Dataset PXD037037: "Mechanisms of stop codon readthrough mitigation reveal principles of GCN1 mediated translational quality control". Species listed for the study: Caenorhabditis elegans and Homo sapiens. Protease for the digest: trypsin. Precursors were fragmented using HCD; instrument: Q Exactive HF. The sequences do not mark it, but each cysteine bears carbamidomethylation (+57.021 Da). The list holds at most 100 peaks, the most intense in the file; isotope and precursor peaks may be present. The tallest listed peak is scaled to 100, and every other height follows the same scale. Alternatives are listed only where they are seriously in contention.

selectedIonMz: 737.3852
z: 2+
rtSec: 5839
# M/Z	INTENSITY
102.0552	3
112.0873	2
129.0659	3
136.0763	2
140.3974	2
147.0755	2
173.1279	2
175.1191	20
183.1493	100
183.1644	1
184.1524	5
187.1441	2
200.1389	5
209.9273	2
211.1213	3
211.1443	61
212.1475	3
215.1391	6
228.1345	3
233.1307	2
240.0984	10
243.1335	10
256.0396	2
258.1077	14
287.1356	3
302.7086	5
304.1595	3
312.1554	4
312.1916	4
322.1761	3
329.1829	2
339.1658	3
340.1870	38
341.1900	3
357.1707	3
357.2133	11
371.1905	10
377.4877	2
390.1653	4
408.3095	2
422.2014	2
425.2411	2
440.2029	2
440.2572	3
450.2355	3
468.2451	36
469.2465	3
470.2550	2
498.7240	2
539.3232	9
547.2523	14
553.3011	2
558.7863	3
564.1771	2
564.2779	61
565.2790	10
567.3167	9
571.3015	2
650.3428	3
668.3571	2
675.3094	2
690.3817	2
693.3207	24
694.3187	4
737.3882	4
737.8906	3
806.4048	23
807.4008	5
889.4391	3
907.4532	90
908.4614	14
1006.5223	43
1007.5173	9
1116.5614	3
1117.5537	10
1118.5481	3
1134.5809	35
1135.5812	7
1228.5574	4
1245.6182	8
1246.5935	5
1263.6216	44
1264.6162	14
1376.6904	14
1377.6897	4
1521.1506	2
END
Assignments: y1 = 175.1191 | y2 = 304.1595 | y4 = 564.2779 | y5 = 693.3207 | y6 = 806.4048 | y7 = 907.4532 | y8 = 1006.5223 | y9 = 1134.5809 | y10 = 1263.6216 | b2 = 211.1443 | b3 = 340.1870 | b4 = 468.2451 | b5 = 567.3167 | b6 = 668.3571 | y2-NH3 = 287.1356 | y4-NH3 = 547.2523 | y5-H2O = 675.3094 | y7-H2O = 889.4391 | y9-H2O = 1116.5614 | y9-NH3 = 1117.5537 | y9-H2O^2 = 558.7863 | y10-H2O = 1245.6182 | y10-NH3 = 1246.5935 | b3-H2O = 322.1761 | b4-H2O = 450.2355 | a2 = 183.1493 | a3 = 312.1916 | a5 = 539.3232 | prec^2 = 737.3882 | internal TL-CO = 187.1441 | internal QV-CO = 200.1389 | internal TL = 215.1391 | internal QV = 228.1345 | internal EQ-H2O = 240.0984 | internal LE = 243.1335 | internal EQ = 258.1077 | internal QVT = 329.1829 | internal LEQ = 371.1905 | internal EPY = 390.1653 | imm(E) = 102.0552 | imm(R-NH3) = 112.0873 | imm(Y) = 136.0763 | a2+i = 184.1524 | b2+i = 212.1475 | b3+i = 341.1900 | b4+i = 469.2465 | y4+i = 565.2790 | y5+i = 694.3187 | prec^2+i = 737.8906 | y6+i = 807.4008 | y7+i = 908.4614 | y8+i = 1007.5173 | y9-NH3+i = 1118.5481 | y9+i = 1135.5812 | y10+i = 1264.6162
Potential peptides:
- PLEQVTLEPYER, 99%
Mods: none | Chemical formula: C66H104N16O22 | Theoretical neutral mass: 1472.7511 Da | Share of listed intensity explained: 90% | Backbone bonds with an ion: 9 of 11 | Organism: Caenorhabditis elegans | Neutral mass: 1472.756 Da | Residues whose order the peaks leave open: P1-L2, P9-Y10